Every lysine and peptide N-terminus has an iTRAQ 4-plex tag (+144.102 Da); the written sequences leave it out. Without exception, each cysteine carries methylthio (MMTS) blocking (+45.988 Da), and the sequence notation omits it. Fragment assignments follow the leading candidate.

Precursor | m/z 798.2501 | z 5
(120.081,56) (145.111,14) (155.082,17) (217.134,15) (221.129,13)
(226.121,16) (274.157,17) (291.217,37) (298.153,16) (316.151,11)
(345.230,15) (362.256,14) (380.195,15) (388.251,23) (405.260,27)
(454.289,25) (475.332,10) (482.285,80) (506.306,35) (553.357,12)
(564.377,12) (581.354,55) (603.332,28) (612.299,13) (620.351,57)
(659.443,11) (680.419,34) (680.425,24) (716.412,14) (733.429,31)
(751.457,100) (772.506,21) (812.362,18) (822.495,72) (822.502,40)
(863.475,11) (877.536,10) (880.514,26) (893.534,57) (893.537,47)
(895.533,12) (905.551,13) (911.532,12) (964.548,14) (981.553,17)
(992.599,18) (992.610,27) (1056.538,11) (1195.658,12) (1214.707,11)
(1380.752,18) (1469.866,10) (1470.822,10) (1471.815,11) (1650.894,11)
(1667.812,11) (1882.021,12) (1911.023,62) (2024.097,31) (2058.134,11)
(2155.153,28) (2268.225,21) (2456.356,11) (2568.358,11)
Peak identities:
imm F 120.081
cleaved tag 145.111
y1 291.217
y2-NH3 345.230
y2 362.256
y3 475.332
b2 564.377
y6 772.506
b5 905.551
b10 1380.752
Match: FKPPFPASYGLYGQPTTINNVETFASVPSIIAK
Conf.: 60%

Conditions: Sample source (organism): Acidithiobacillus ferrooxidans ATCC 53993. Experimental condition: strain: ATCC 53993; material: cells; itraq mix: control (114), adapted to 100 mM CdSO4 (115), 60 min shock in 75 mM CdSO4 (116). Digestion protease: trypsin. Acquisition was done on TripleTOF 5600.